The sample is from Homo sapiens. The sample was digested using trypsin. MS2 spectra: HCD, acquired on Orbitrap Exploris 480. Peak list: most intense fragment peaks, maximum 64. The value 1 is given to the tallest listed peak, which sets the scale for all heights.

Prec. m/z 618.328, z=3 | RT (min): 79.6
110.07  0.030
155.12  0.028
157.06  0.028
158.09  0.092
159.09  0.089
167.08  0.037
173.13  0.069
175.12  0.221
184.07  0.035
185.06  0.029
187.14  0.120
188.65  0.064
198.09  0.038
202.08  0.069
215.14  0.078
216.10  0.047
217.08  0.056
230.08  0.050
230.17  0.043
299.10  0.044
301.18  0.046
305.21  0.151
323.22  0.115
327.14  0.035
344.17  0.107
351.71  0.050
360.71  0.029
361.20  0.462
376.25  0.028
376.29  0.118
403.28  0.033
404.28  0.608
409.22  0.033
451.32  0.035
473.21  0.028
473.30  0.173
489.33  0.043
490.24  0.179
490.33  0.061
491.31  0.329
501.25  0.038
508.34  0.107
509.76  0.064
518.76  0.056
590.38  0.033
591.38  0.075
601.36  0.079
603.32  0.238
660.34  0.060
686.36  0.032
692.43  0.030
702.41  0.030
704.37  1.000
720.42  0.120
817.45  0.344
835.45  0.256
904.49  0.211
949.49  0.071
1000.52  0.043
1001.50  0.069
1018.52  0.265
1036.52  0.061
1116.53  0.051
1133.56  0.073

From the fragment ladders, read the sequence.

The precursor is at m/z 618.328, its charge is 3+, and its neutral mass is 1851.962 Da.

y ions read from the C-terminal end; the starting point is water plus a proton (19.018):
y1 175.12: +156.10 = R
y2 361.20: +186.08 = W
y3 490.24: +129.04 = E
y4 603.32: +113.08 = L/I
y5 704.37: +101.05 = T
y6 817.45: +113.08 = L/I
y7 904.49: +87.04 = S
y8 1018.52: +114.03 = N
y9 1133.56: +115.04 = D
What is left from the last y ion to MH+: 719.41 = a gap, not read here

b series from the N-terminal end, starting value H+ (1.007):
b1 404.28: +403.27 = V with the terminal +304.21
b2 491.31: +87.03 = S
b4 720.42: +229.11 = a gap that could be Q + T
b5 835.45: +115.03 = D
b6 949.49: +114.04 = N
b7 1036.52: +87.03 = S

Result: (tmtpro)-VS[229.11]DNSLTLEWR, incomplete where a mass is shown. L = Leu or Ile.

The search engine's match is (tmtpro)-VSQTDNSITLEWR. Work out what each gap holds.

Gap 229.11 -> QT (229.106)
Its calculated mass is 1851.965 Da, and the precursor gives 1851.962.

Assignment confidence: near certain, 99%
Ions assigned:
- 175.12: y1
- 361.20: y2
- 490.24: y3
- 603.32: y4
- 704.37: y5
- 817.45: y6
- 904.49: y7
- 1018.52: y8
- 1133.56: y9
- 404.28: b1
- 491.31: b2
- 720.42: b4
- 835.45: b5
- 949.49: b6
- 1036.52: b7
- 158.09: y1-NH3
- 344.17: y2-NH3
- 473.21: y3-NH3
- 686.36: y5-H2O
- 1000.52: y8-H2O
- 1001.50: y8-NH3
- 1116.53: y9-NH3
- 473.30: b2-H2O
- 601.36: b3-H2O
- 702.41: b4-H2O
- 376.29: a1
- 591.38: a3
- 692.43: a4
- 184.07: NS-H2O internal
- 187.14: IT-CO internal
- 198.09: SQ-H2O internal
- 202.08: NS internal
- 215.14: IT internal
- 216.10: SQ internal
- 217.08: TD internal
- 230.08: DN internal
- 159.09: immonium W
- 305.21: tag ion